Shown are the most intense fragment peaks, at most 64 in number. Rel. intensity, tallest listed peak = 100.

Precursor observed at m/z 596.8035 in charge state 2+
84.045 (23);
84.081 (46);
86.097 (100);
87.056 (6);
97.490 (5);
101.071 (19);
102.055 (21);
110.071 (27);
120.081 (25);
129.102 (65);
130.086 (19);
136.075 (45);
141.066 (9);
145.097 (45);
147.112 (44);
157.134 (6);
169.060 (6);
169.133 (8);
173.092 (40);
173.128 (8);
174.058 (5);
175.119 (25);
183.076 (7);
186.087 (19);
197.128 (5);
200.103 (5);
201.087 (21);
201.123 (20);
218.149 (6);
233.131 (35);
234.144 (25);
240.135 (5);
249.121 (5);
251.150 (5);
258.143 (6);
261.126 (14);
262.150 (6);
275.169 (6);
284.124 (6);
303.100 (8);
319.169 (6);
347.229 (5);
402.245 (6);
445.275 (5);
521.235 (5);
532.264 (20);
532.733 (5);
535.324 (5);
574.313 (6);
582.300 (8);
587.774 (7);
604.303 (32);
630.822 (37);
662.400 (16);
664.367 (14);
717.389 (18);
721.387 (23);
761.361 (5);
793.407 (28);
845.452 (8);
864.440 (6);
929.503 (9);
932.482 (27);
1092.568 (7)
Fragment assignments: 86.10 imm(L/I), 233.13 a2, 604.30 y6, 932.48 y9, 175.12 y1, 84.05 imm(E-18), 102.06 imm(E), 101.07 imm(Q), 717.39 y7, 261.13 b2, 845.45 y8, 262.15 y2, 197.13 b2-64
Peptide candidates:
* M[Oxidation]LSQLAAAESR (confidence 0.99)
Theoretical neutral mass: 1191.5918 Da
Error: +0.6 ppm
Explained intensity: 30%
Bond coverage: 6 of 10
Protein match: CTTNBP2 N-terminal-like protein (Cttnbp2nl, Q99LJ0)
Organism: Mus musculus
Residues whose order the peaks leave open: M1-L2, A6-E9

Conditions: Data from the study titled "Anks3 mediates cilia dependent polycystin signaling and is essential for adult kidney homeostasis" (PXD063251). Source organism: Mus musculus. Experimental condition: strain: Pkd1 flox/flox; Pax8rtTA; TetOCre; material: primary kidney cell culture; extract: anti-Anks3 immunoprecipitate, 75 kDa gel band. Proteins were cut into peptides with trypsin. The mass spectrometer was Q Exactive Plus.